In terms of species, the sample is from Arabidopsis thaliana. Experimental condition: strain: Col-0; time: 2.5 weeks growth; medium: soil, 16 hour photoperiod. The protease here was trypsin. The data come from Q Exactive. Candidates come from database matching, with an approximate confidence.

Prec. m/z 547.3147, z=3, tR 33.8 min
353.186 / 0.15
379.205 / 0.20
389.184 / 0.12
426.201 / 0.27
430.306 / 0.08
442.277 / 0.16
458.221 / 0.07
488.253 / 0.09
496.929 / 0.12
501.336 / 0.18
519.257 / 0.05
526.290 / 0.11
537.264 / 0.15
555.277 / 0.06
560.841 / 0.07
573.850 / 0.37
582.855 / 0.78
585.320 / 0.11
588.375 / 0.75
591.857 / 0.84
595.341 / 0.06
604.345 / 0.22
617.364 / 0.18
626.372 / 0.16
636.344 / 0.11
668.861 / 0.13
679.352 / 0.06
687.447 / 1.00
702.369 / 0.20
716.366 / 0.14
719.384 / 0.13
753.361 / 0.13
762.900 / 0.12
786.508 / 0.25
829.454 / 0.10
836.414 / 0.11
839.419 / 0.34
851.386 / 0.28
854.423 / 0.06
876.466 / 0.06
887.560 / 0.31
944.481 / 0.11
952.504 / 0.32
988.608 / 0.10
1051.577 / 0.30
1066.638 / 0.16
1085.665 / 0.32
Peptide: EAVASPPTTVVSAALVK 0.99
Mods: none | Formula: C73H126N18O24 | Precursor mass error: +1.8 ppm | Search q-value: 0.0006 | Measured neutral mass: 1638.922 Da | Residues whose order the peaks leave open: E1-S5, A14-K17
Marked peaks:
| m/z | ion |
|---|---|
| 353.186 | b4-H2O |
| 430.306 | y4 |
| 458.221 | b5 |
| 501.336 | y5 |
| 537.264 | b6-H2O |
| 555.277 | b6 |
| 582.855 | y12-H2O 2+ |
| 588.375 | y6 |
| 591.857 | y12 2+ |
| 626.372 | y13-H2O 2+ |
| 687.447 | y7 |
| 786.508 | y8 |
| 836.414 | b9-H2O |
| 854.423 | b9 |
| 887.560 | y9 |
| 988.608 | y10 |
| 1085.665 | y11 |